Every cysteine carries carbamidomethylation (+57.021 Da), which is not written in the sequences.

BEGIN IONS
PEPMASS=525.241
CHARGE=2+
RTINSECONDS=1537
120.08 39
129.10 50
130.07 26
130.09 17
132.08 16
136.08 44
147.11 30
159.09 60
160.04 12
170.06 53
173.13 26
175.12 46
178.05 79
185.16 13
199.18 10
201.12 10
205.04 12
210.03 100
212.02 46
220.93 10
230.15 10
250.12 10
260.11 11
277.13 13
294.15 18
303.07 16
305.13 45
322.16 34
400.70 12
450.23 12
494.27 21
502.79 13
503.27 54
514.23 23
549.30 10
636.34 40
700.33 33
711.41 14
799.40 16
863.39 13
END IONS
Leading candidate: WYSVGYM(ox)K
Confidence: 99%
Other possibilities: none found
Molecular formula: C50H68N10O13S | Theoretical neutral mass: 1048.4688 Da | Intensity explained: 37% | Source protein: NACHT, LRR and PYD domains-containing protein 11 (NLRP11, P59045) | Residues: 523-530 | Taxon: Homo sapiens | Residues whose order the peaks leave open: S3-V4, G5-Y6
Peaks accounted for: 159.09 [imm. W], 129.10 [y1-H2O+], 136.08 [imm. Y], 636.34 [y6-CH4SO+], 322.16 [a2+], 700.33 [y6+], 147.11 [y1+], 514.23 [y4+], 294.15 [y2+], 130.09 [y1-NH3+], 799.40 [y7-CH4SO+], 863.39 [y7+], 450.23 [y4-CH4SO+], 230.15 [y2-CH4SO+], 549.30 [y5-CH4SO+]

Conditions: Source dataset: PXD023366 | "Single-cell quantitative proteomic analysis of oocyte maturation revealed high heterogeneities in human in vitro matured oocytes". Sample from Homo sapiens. The sample: material: oocyte (single cell); time: metaphase II; treatment: in vitro maturation. enzyme=trypsin. Run on Q Exactive HF, fragmented with HCD.